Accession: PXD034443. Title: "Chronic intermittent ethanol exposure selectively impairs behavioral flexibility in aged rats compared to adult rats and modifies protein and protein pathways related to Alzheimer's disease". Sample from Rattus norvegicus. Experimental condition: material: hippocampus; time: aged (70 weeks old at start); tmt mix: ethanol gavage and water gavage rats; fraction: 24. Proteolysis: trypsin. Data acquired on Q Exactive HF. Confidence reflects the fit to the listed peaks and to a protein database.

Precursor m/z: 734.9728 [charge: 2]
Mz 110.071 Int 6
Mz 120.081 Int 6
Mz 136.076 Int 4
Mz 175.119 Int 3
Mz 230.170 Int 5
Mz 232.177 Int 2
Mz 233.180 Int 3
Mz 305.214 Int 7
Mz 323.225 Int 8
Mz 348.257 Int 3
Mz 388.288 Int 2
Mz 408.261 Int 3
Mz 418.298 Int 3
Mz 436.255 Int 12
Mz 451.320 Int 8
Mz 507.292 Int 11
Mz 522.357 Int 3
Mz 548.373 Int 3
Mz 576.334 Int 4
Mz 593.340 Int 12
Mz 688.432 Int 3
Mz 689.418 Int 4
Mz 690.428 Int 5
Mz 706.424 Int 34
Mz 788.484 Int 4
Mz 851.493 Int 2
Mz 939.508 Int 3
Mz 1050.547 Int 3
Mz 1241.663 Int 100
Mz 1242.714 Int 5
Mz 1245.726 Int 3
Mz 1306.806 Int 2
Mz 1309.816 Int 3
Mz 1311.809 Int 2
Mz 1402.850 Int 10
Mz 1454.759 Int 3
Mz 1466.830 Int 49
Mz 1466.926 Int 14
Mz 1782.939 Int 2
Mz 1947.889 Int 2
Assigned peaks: 451.320 [y(1) +K(+304.21)], 548.373 [y(2) +P], 418.298 [b(1) +(+304.21)-L], 136.076 [imm Y], 305.214 [whole tag]
Candidate sequences:
1. (+304.21)-LILNYPK(+304.21)	0.90
Error: +0.0 ppm
Matched intensity: 7%
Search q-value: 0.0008
Source protein: Neurofibromin (Nf1, P97526)
Protein's organism: Rattus norvegicus
Stretches of unproven order: I2-Y5